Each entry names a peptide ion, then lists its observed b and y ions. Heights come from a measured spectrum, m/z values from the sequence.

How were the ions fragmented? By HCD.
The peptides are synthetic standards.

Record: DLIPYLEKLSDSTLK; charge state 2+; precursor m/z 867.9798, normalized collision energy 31
<peaks>
147.113 : 3% = y1
229.118 : 29% = b2
260.197 : 2% = y2
342.202 : 5% = b3
361.245 : 1% = y3
439.255 : 1% = b4
448.277 : 6% = y4
510.782 : 1% = y9^2+
563.304 : 1% = y5
567.324 : 3% = y10^2+
602.318 : 1% = b5
648.856 : 3% = y11^2+
650.336 : 5% = y6
697.382 : 100% = y12^2+
715.403 : 1% = b6
753.924 : 9% = y13^2+
763.420 : 6% = y7
810.466 : 1% = y14^2+
891.515 : 6% = y8
1020.557 : 8% = y9
1085.624 : 1% = b9
1133.641 : 8% = y10
1287.683 : 1% = b11
1296.705 : 3% = y11
1393.757 : 40% = y12
1506.841 : 1% = y13
</peaks>

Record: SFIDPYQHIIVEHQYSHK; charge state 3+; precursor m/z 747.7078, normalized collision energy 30
<peaks>
147.113 : 12% = y1
235.108 : 52% = b2
348.192 : 6% = b3
534.267 : 4% = y4
662.326 : 4% = y5
695.865 : 5% = y11^2+
799.385 : 5% = y6
841.426 : 4% = y13^2+
889.952 : 100% = y14^2+
928.427 : 9% = y7
947.466 : 41% = y15^2+
1004.008 : 28% = y16^2+
1027.496 : 6% = y8
1140.580 : 19% = y9
1253.664 : 4% = y10
1390.723 : 4% = y11
</peaks>

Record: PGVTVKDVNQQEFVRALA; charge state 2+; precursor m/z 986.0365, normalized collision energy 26
<peaks>
155.081 : 8% = b2
254.150 : 20% = b3
355.198 : 21% = b4
430.277 : 25% = y4
454.266 : 28% = b5
529.346 : 8% = y5
582.361 : 30% = b6
676.414 : 15% = y6
697.388 : 21% = b7
759.407 : 15% = y13^2+
796.456 : 22% = b8
805.457 : 9% = y7
808.941 : 12% = y14^2+
849.452 : 24% = b15^2+
859.465 : 28% = y15^2+
884.971 : 23% = b16^2+
908.999 : 10% = y16^2+
910.499 : 7% = b9
933.515 : 13% = y8
937.510 : 10% = y17^2+
941.513 : 100% = b17^2+
1038.558 : 8% = b10
1061.574 : 8% = y9
1166.616 : 4% = b11
1175.617 : 27% = y10
1274.685 : 19% = y11
1295.659 : 8% = b12
1389.712 : 38% = y12
1442.727 : 3% = b13
1517.807 : 28% = y13
1541.796 : 5% = b14
1616.875 : 8% = y14
1717.923 : 3% = y15
</peaks>

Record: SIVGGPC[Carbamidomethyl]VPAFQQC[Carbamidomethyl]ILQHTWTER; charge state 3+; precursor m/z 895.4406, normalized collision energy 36
<peaks>
175.119 : 32% = y1
201.123 : 100% = b2
300.192 : 4% = b3
304.162 : 5% = y2
405.209 : 21% = y3
535.773 : 3% = y8^2+
591.289 : 33% = y4
592.315 : 3% = y9^2+
672.330 : 4% = y10^2+
692.336 : 47% = y5
736.359 : 5% = y11^2+
800.388 : 4% = y12^2+
829.395 : 84% = y6
873.923 : 17% = y13^2+
909.441 : 9% = y14^2+
957.454 : 58% = y7
957.968 : 67% = y15^2+
1070.538 : 70% = y8
1183.622 : 28% = y9
1343.652 : 40% = y10
1471.711 : 31% = y11
1599.770 : 14% = y12
1746.838 : 4% = y13
1914.928 : 30% = y15
</peaks>

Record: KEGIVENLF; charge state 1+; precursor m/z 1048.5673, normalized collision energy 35
<peaks>
166.086 : 6% = y1
258.145 : 69% = b2
279.170 : 11% = y2
315.166 : 32% = b3
393.213 : 11% = y3
428.250 : 100% = b4
522.256 : 3% = y4
527.319 : 98% = b5
621.324 : 7% = y5
656.361 : 94% = b6
770.404 : 66% = b7
883.488 : 57% = b8
</peaks>

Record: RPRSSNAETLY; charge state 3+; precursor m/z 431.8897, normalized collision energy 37
<peaks>
182.081 : 67% = y1
205.635 : 1% = b3^2+
249.151 : 1% = b4^2+
254.161 : 2% = b2
292.667 : 1% = b5^2+
295.165 : 2% = y2
349.688 : 13% = b6^2+
385.207 : 17% = b7^2+
410.262 : 1% = b3
449.728 : 100% = b8^2+
500.252 : 29% = b9^2+
556.794 : 3% = b10^2+
698.369 : 3% = b6
769.406 : 3% = b7
898.449 : 5% = b8
</peaks>

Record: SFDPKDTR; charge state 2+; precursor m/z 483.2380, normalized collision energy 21
<peaks>
175.119 : 3% = y1
235.108 : 9% = b2
276.167 : 100% = y2
308.674 : 46% = y5^2+
350.135 : 21% = b3
366.188 : 10% = y6^2+
439.722 : 4% = y7^2+
616.341 : 37% = y5
690.309 : 85% = b6
731.368 : 11% = y6
</peaks>

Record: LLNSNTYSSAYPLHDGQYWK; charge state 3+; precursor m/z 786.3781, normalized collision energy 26
<peaks>
147.113 : 5% = y1
227.175 : 38% = b2
341.218 : 12% = b3
572.283 : 20% = y9^2+
653.814 : 11% = y10^2+
681.336 : 6% = y5
732.849 : 11% = y12^2+
776.365 : 24% = y13^2+
857.897 : 21% = y14^2+
908.420 : 28% = y15^2+
933.421 : 10% = y7
965.442 : 20% = y16^2+
1008.958 : 37% = y17^2+
1065.979 : 100% = y18^2+
1122.521 : 5% = y19^2+
1143.558 : 50% = y9
1306.621 : 9% = y10
1377.659 : 4% = y11
1464.691 : 4% = y12
1551.723 : 5% = y13
</peaks>

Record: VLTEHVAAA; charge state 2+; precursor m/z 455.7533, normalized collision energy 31
<peaks>
161.092 : 74% = y2
213.160 : 83% = b2
468.257 : 44% = y5
580.309 : 100% = b5
679.377 : 27% = b6
698.347 : 98% = y7
750.414 : 38% = b7
811.431 : 31% = y8
</peaks>